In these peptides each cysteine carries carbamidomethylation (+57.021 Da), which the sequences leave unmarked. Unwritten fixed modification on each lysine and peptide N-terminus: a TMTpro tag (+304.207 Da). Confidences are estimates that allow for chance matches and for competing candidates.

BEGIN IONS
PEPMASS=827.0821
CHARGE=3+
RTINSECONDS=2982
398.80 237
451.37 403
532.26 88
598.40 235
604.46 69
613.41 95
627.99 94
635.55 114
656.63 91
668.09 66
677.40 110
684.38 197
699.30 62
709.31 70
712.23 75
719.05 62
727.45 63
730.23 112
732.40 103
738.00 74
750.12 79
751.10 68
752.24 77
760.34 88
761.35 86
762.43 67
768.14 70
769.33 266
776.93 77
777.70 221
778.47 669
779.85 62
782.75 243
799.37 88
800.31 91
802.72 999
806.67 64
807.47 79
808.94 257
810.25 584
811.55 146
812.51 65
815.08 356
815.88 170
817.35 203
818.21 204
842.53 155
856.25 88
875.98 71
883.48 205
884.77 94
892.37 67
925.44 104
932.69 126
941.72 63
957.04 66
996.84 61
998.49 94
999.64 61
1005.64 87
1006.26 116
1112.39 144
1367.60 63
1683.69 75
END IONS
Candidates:
#1 TGS(ph)PTPSNQLNDSPTFK - 0.85
#2 T(ph)GSPTPSNQLNDSPTFK - 0.05
#3 TGSPT(ph)PSNQLNDSPTFK - 0.05
The peaks do not settle the modification site.
Explained intensity: 32%; Backbone bonds with an ion: 9 of 16; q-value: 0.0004; Protein: Histone-lysine N-methyltransferase SETD2 (Setd2, E9Q5F9); Protein's organism: Mus musculus
Assigned peaks for the leading candidate: y1 (451.37); y4++ (398.80); y2 (598.40); y5 (883.48); b10++ (684.38); b13++ (842.53); b15-H2O++ (932.69); b16-H2O++ (1006.26); b10-H3PO4++ (635.55); y9++ (677.40); b6 or y14++ (925.44); b11-H2O++ (732.40); y8++ (613.41); b9++ (627.99); y6 (998.49); b3-H3PO4 (532.26); b12-H3PO4++ (750.12); b13 (1683.69); b4-H2O (709.31); y8-H2O++ (604.46); b15-H3PO4++ (892.37); b4 (727.45); b10 (1367.60); b15++ (941.72); y6 isotope (999.64)

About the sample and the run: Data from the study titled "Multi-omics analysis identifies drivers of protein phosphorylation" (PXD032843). The sample was sourced from Mus musculus. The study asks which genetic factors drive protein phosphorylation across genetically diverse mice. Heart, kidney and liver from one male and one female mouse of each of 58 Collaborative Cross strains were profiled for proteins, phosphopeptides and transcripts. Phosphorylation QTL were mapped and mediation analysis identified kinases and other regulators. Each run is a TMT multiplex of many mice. Conditions of this sample: strain: Collaborative Cross strains (mixed in multiplex); material: kidney; treatment: fasted 6 hours; extract: Fe-NTA phosphopeptide enrichment; multiplexed samples: male and female mice of 58 Collaborative Cross strains plus pooled reference. Digestion: trypsin. Which fragmentation method? CID. Low-resolution MS/MS; allow 0.5 m/z on fragment masses.